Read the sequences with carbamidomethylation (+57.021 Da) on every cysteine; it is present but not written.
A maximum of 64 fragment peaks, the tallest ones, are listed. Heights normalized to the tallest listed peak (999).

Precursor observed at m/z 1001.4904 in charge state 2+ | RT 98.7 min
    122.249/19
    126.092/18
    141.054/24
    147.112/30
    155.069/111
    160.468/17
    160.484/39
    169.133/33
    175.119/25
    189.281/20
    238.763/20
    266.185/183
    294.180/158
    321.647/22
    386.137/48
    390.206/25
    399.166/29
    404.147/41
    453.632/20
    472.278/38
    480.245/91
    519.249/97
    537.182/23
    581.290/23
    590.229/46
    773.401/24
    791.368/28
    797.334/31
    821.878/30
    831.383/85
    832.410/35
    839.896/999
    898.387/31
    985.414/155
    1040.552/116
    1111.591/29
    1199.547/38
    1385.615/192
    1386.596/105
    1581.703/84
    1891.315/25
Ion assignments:
175.119  y1
390.206  y3
519.249  y4
797.334  y6
898.387  y7
985.414  y8
1199.547  y10
1385.615  y12
1581.703  y14
791.368  y14 2+
839.896  y15 2+
831.383  y15-NH3 2+
294.180  int(VPP)
480.245  int(PPVGE)
581.290  int(PPVGET)
First choice: (pyro)-QLVPPVGETLSTYDENTR, probability 99%
Modified residues: cyclisation to pyroglutamate on the N-terminus
Chemical formula: C87H136N22O32
Theoretical neutral mass: 2000.9691 Da
Source protein: Spermatogenesis-associated protein 6 (SPATA6, Q9NWH7)
Location: 89-106
Protein's organism: Homo sapiens
Neutral mass: 2000.966 Da
Residues whose order the peaks leave open: Q1-V3, P5-V6, G7-E8, T9-L10, Y13-D14, N16-T17

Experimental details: Species sampled: Homo sapiens. Sample conditions: material: ejaculated spermatozoa. The fragments were produced by HCD.